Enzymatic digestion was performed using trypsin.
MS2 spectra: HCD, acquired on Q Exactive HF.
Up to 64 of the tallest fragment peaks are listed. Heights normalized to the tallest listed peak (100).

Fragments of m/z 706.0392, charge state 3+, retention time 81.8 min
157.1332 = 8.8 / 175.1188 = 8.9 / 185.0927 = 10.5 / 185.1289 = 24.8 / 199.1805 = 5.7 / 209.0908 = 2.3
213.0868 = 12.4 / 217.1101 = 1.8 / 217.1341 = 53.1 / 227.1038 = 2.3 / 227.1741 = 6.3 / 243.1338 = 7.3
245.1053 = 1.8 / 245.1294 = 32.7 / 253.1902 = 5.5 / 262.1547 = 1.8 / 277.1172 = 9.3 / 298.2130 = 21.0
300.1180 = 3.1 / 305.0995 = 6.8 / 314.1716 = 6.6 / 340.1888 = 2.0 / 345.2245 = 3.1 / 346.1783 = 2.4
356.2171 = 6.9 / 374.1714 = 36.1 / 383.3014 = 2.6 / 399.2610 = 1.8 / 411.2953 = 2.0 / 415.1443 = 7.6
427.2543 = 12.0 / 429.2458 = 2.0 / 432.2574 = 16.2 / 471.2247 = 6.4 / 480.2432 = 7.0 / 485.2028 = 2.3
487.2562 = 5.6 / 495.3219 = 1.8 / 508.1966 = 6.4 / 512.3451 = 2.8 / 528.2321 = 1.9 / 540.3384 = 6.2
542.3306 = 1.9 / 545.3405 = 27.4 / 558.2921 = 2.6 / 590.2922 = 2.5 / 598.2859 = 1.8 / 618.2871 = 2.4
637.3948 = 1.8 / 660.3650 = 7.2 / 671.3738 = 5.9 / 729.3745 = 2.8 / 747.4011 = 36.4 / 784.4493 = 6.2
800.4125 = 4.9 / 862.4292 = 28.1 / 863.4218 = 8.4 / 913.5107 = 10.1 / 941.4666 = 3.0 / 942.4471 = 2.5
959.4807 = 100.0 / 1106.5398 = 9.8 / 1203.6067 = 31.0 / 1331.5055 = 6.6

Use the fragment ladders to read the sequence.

At charge 3+, a precursor m/z of 706.0392 gives a neutral mass of 2115.096 Da.

The y series goes from the C-terminus, and its starting value is water plus a proton (19.018):
y1 175.1188: +156.1010 = R
y3 345.2245: +170.1057 = a gap that may be A + V, or G + L/I (this step gives no order)
y4 432.2574: +87.0329 = S
y5 545.3405: +113.0831 = L/I
y6 660.3650: +115.0245 = D
y7 747.4011: +87.0361 = S
y8 862.4292: +115.0281 = D
y9 959.4807: +97.0515 = P
y10 1106.5398: +147.0591 = F
y11 1203.6067: +97.0669 = P
Beyond the last y ion, up to the whole peptide (MH+): 912.50 = an open gap

b series, reading in from the N-terminus, initial value a proton (1.007):
b2 185.1289: +184.1216 = a gap that may be A + L/I (this step gives no order)
b3 298.2130: +113.0841 = L/I
b4 411.2953: +113.0823 = L/I
b5 540.3384: +129.0431 = E
b6 637.3948: +97.0564 = P
b8 913.5107: +276.1159 = a gap that may be E + F (this step gives no order)

So far the sequence reads <gap 184.1216>LLEP<gap 276.1159>PFPDSDLS<gap 170.1057>R, with masses in place of the unread parts. Leu and Ile weigh the same, so both are written L.

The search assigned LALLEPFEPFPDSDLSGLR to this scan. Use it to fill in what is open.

The gap of 184.1216 is LA, calculated 184.121.
The gap of 276.1159 is FE, calculated 276.111.
The gap of 170.1057 is GL, calculated 170.106.
Whole peptide: calculated 2115.089 Da, measured 2115.096.

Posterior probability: 0.99
Explained peaks:
- y1 +R, 175.1188
- y3 +GL, 345.2245
- y4 +S, 432.2574
- y5 +L, 545.3405
- y6 +D, 660.3650
- y7 +S, 747.4011
- y8 +D, 862.4292
- y9 +P, 959.4807
- y9(2+), 480.2432
- y10 +F, 1106.5398
- y11 +P, 1203.6067
- b2 +LA, 185.1289
- b3 +L, 298.2130
- b4 +L, 411.2953
- b5 +E, 540.3384
- b6 +P, 637.3948
- b8 +FE, 913.5107
- y9-H2O, 941.4666
- y9-NH3, 942.4471
- a2, 157.1332
- a4, 383.3014
- a5, 512.3451
- internal-PD-CO, 185.0927
- internal-LL-CO, 199.1805
- internal-EP-H2O, 209.0908
- internal-PD, 213.0868
- internal-PF-CO, 217.1341
- internal-EP, 227.1038
- internal-LL, 227.1741
- internal-LE, 243.1338
- internal-PF, 245.1294
- internal-FE, 277.1172
- internal-PDS, 300.1180
- internal-LEP, 340.1888
- internal-LLE, 356.2171
- internal-EPF, 374.1714
- internal-PDSD, 415.1443
- internal-ALLE, 427.2543
- internal-PFEP, 471.2247
- internal-LEPF, 487.2562
- internal-PDSDL, 528.2321